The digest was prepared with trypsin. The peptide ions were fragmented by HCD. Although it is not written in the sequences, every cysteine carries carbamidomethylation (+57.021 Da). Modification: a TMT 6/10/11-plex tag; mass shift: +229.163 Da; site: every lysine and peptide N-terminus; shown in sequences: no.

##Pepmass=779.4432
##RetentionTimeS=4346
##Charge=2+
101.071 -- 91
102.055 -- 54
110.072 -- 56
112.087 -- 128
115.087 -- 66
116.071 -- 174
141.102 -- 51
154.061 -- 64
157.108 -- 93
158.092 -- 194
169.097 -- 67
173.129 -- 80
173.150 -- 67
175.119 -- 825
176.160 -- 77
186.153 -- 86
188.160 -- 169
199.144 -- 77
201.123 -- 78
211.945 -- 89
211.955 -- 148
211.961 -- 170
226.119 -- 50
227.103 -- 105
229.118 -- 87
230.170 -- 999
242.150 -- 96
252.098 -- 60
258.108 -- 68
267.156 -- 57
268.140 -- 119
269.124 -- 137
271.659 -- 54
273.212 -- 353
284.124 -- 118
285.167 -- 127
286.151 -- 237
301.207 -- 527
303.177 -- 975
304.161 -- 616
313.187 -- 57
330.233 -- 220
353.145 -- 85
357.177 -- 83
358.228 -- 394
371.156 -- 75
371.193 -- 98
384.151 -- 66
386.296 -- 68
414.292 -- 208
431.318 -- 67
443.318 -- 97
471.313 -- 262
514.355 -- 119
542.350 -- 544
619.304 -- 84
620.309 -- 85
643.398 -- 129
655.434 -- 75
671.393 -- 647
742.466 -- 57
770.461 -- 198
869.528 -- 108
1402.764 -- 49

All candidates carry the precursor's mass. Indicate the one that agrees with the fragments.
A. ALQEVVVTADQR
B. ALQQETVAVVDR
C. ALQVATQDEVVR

Which one? A, ALQEVVVTADQR. The matched b and y ions number 8 for A, 4 for B and 4 for C.

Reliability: 0.99
Ion assignments: 101.071 is Q immonium | 102.055 is E immonium | 112.087 is R-NH3 immonium | 157.108 is y1-H2O | 158.092 is y1-NH3 | 173.129 is int. VT-CO | 175.119 is y1 | 199.144 is int. VV | 201.123 is int. VT | 229.118 is int. EV | 230.170 is tag ion | 242.150 is int. LQ | 258.108 is int. QE | 273.212 is a1 | 285.167 is y2-H2O | 286.151 is y2-NH3 | 301.207 is b1 | 303.177 is y2 | 357.177 is int. QEV | 371.193 is int. LQE | 386.296 is a2 | 414.292 is b2 | 514.355 is a3 | 542.350 is b3 | 643.398 is a4 | 671.393 is b4 | 742.466 is a5 | 770.461 is b5 | 869.528 is b6